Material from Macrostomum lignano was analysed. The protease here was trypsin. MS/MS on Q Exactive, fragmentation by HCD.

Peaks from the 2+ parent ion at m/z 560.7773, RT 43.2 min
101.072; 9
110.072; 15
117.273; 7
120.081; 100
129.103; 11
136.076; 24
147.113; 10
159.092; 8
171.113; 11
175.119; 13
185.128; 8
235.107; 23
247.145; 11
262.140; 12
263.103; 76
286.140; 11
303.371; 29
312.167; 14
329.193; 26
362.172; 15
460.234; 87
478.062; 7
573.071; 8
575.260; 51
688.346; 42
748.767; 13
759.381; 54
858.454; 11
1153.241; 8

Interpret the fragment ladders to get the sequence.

The precursor, m/z 560.7773 with charge state 2+, has neutral mass 1119.540 Da.

y-ion ladder, read starting at the C-terminus, from H2O plus a proton (19.018):
y1 175.119: +156.101 = R
y3 329.193: +154.074 = possibly G + P (order not shown)
y4 460.234: +131.041 = M
y5 575.260: +115.026 = D
y6 688.346: +113.086 = L/I
y7 759.381: +71.035 = A
y8 858.454: +99.073 = V
Taking the last y ion from MH+ leaves 262.09 = possibly D + F, or M + M (order not shown)

With a proton (1.007) as the starting point, the b ladder from the N-terminus reads:
b2 263.103: +262.096 = possibly D + F, or M + M (order not shown)
b3 362.172: +99.069 = V

Reading, N- to C-terminus: <262.096>VALDM<154.074>R (unresolved stretches are given as masses). L is written for L/I.

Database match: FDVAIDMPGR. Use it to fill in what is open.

262.096: FD, 262.095 by calculation
154.074: PG, 154.074 by calculation
The peptide's calculated mass is 1119.538 Da.

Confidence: confident
Matched peaks: 175.119 (y1), 329.193 (y3), 460.234 (y4), 575.260 (y5), 688.346 (y6), 759.381 (y7), 858.454 (y8), 263.103 (b2), 362.172 (b3), 312.167 (y3-NH3), 235.107 (a2), 171.113 (VA internal), 185.128 (AI internal), 286.140 (DVA internal), 120.081 (immonium F)